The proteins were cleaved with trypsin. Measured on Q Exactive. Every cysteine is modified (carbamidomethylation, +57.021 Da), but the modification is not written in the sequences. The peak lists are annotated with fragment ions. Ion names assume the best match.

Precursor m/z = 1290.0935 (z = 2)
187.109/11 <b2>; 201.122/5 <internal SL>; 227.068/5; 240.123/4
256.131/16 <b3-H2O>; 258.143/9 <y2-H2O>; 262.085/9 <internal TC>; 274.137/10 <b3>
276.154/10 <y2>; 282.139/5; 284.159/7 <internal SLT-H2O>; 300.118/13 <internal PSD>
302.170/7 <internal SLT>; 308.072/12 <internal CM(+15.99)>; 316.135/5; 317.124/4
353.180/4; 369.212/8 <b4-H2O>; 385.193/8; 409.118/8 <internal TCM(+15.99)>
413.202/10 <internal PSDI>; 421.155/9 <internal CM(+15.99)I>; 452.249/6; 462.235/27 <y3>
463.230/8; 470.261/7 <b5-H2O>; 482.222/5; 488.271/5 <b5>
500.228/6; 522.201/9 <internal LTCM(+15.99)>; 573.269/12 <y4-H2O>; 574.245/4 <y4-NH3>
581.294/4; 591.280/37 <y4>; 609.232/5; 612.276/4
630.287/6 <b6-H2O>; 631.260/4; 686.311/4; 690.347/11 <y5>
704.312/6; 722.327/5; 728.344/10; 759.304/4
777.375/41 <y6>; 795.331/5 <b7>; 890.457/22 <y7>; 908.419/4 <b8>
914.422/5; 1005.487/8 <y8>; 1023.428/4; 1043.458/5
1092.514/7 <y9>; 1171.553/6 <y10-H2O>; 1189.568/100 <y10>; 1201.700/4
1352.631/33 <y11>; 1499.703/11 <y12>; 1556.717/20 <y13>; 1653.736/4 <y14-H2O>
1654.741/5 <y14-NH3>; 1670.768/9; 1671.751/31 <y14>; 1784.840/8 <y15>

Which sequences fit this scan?
SVSLTCM(+15.99)IN(+0.98)GFYPSDISVEWEK
ID confidence: firm
Alternatives: n/a

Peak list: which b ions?
b2, b3, b5, b7 and b8.